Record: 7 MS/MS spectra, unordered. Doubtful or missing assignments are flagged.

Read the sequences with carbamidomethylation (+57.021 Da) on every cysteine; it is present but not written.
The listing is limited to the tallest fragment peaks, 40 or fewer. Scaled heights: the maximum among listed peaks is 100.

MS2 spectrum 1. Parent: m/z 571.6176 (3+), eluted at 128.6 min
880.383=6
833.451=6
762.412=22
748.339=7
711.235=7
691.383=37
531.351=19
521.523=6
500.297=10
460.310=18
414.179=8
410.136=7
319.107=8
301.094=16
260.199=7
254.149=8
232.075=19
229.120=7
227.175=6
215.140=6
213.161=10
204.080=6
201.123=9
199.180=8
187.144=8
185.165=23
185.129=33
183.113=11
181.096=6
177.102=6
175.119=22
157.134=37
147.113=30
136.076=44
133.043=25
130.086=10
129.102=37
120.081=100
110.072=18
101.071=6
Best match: LAFDM[+15.9949]ATNAACASLLK
Estimated probability: 99%
Other candidates: n/a
Protein match: Osteoclast-stimulating factor 1 (OSTF1, Q92882)
Observed mass: 1711.831 Da
Peak labels: {"120.081": "imm. F", "691.383": "y6", "129.102": "y1-H2O", "157.134": "a2", "185.129": "b2", "147.113": "y1", "133.043": "imm. C(cam)", "762.412": "y7", "232.075": "int(AC)", "531.351": "y5", "460.310": "y4", "183.113": "int(SL-H2O)", "130.086": "y1-NH3", "201.123": "int(SL)", "187.144": "y3^2+", "319.107": "int(CAS)", "199.180": "int(LL-CO)", "260.199": "y2", "410.136": "int(FDM[+15.9949])", "748.339": "b7-H2O", "833.451": "y8", "227.175": "int(LL)", "880.383": "b8", "204.080": "int(AC-CO)"}

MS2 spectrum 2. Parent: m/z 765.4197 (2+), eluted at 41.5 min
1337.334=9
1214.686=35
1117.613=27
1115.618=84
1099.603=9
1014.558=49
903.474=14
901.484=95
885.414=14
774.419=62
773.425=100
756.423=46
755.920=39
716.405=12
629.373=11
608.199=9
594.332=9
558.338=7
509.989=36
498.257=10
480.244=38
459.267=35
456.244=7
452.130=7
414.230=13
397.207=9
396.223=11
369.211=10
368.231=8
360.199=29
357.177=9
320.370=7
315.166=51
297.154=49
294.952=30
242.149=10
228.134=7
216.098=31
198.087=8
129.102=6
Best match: QSVVTLQGSAVVANR via the M+1 peak
Estimated probability: 90%
Other candidates: n/a
Protein match: Protein phosphatase Slingshot homolog 3 (SSH3, Q8TE77)
Observed mass: 1528.825 Da (M+1 peak)
Peak labels: {"773.425": "y8", "901.484": "y9", "1115.618": "y11", "315.166": "b3", "297.154": "b3-H2O", "756.423": "b7", "755.920": "precursor-H2O^2+", "459.267": "y4", "1214.686": "y12", "216.098": "b2", "360.199": "y3", "414.230": "b4", "716.405": "y7", "396.223": "b4-H2O", "629.373": "y6", "498.257": "b5-NH3", "242.149": "int(LQ)", "397.207": "b4-NH3", "198.087": "b2-H2O", "558.338": "y5"}

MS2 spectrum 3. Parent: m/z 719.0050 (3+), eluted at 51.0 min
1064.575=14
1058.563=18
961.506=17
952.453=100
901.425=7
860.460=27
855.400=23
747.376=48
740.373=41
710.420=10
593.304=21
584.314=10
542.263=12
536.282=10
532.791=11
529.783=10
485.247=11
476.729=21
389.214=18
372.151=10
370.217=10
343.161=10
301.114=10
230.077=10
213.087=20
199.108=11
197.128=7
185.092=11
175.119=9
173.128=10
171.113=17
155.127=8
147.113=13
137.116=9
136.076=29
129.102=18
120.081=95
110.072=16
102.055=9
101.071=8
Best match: IGGDAATTVN[+0.9840]NSTPDFGFGGQK
Estimated probability: 75%
Other candidates: IGGDAATTVNN[+0.9840]STPDFGFGGQK, 15%
Protein match: Far upstream element-binding protein 2 (KHSRP, Q92945)
Observed mass: 2153.993 Da
Peak labels for the leading candidate: {"952.453": "y9", "120.081": "imm. F", "740.373": "y7", "855.400": "y8", "476.729": "y9^2+", "593.304": "y6", "213.087": "int(PD)", "129.102": "y1-H2O", "389.214": "y4", "171.113": "b2", "147.113": "y1", "199.108": "int(TP)", "185.092": "int(PD-CO)", "301.114": "int(GGDA)", "343.161": "b4", "230.077": "int(N[+0.9840]N)", "536.282": "y5", "101.071": "imm. Q", "901.425": "b10"}

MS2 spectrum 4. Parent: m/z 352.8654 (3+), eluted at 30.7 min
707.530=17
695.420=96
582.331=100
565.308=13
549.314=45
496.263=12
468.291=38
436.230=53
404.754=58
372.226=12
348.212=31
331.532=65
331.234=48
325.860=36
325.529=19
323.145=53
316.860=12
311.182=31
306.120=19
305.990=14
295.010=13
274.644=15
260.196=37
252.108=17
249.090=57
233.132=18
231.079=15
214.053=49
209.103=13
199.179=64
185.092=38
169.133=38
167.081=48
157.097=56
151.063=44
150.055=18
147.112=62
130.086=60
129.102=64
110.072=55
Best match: TM[+15.9949]LINHALK
Estimated probability: 99%
Other candidates: n/a
Protein match: Origin recognition complex subunit 4 (ORC4, O43929)
Observed mass: 1055.574 Da
Peak labels: {"582.331": "y5", "695.420": "y6", "331.532": "precursor-CH4SO^3+", "129.102": "y1-H2O", "147.112": "y1", "130.086": "y1-NH3", "404.754": "y7^2+", "249.090": "b2", "110.072": "imm. H", "323.145": "int(NHA)", "436.230": "int(INHA)", "331.234": "y3", "468.291": "y4", "185.092": "b2-CH4SO", "260.196": "y2", "348.212": "y6^2+", "252.108": "int(NH)", "231.079": "b2-H2O", "209.103": "int(HA)", "565.308": "y5-NH3"}

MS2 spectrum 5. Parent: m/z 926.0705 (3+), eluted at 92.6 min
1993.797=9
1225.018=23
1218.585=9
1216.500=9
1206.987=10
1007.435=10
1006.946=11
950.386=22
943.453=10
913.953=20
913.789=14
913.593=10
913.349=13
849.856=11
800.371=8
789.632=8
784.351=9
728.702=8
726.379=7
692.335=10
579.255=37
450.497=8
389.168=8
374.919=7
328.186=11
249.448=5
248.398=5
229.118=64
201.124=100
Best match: DIVSSDFLSNMSM[+15.9949]DFQNHLGSCQK
Estimated probability: 50%
Other candidates: DIVSSDFLSNM[+15.9949]SMDFQNHLGSCQK, 40%
Protein match: Epidermal growth factor receptor (EGFR, P00533)
Observed mass: 2775.190 Da
Peak labels for the leading candidate: {"201.124": "a2", "229.118": "b2", "579.255": "y5", "1225.018": "y21^2+", "950.386": "y16^2+", "328.186": "b3", "849.856": "y14^2+", "1006.946": "y17^2+", "692.335": "y6", "943.453": "y8", "1216.500": "y21-NH3^2+", "1218.585": "y10", "784.351": "y13^2+", "389.168": "int(VSSD)"}

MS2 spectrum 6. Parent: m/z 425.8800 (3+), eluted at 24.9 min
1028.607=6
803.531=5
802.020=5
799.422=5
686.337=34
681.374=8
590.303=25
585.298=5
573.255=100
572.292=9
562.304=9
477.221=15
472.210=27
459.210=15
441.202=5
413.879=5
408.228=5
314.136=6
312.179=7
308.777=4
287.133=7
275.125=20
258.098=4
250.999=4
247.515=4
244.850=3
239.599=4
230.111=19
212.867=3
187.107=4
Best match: HHTTLITCHR
Estimated probability: 90%
Other candidates: n/a
Protein match: Transmembrane protein 132A (TMEM132A, Q24JP5)
Observed mass: 1274.618 Da
Peak labels: {"573.255": "y4", "686.337": "y5", "472.210": "y3", "590.303": "b5", "275.125": "b2", "230.111": "b4-H2O^2+", "459.210": "b4-H2O", "477.221": "b4", "562.304": "a5", "572.292": "b5-H2O", "287.133": "y4^2+", "312.179": "y2", "799.422": "y6"}

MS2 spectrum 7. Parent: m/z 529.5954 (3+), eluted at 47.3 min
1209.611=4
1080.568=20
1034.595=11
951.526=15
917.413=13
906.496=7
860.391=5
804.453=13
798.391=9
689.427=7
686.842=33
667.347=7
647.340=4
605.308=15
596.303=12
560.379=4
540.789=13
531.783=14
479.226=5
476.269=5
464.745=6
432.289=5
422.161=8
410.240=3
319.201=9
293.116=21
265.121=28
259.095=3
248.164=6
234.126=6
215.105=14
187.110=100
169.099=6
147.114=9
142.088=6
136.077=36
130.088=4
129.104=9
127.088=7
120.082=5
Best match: DVYEEFDEKIATK
Estimated probability: 99%
Other candidates: n/a
Protein match: DNA polymerase alpha catalytic subunit (POLA1, P09884)
Observed mass: 1585.764 Da
Peak labels: {"187.110": "a2", "136.077": "imm. Y", "686.842": "y11^2+", "265.121": "int(YE-CO)", "293.116": "int(YE)", "1080.568": "y9", "951.526": "y8", "605.308": "y10^2+", "531.783": "y9-H2O^2+", "215.105": "b2", "804.453": "y7", "540.789": "y9^2+", "596.303": "y10-H2O^2+", "147.114": "y1", "129.104": "y1-H2O", "319.201": "y3", "422.161": "int(YEE)", "689.427": "y6", "248.164": "y2", "120.082": "imm. F", "432.289": "y4", "476.269": "y8^2+", "130.088": "y1-NH3", "560.379": "y5", "1209.611": "y10", "259.095": "int(EE)"}

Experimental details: The sample under study is from Homo sapiens. The peptides come from proteins digested with trypsin. Dissociation method: HCD.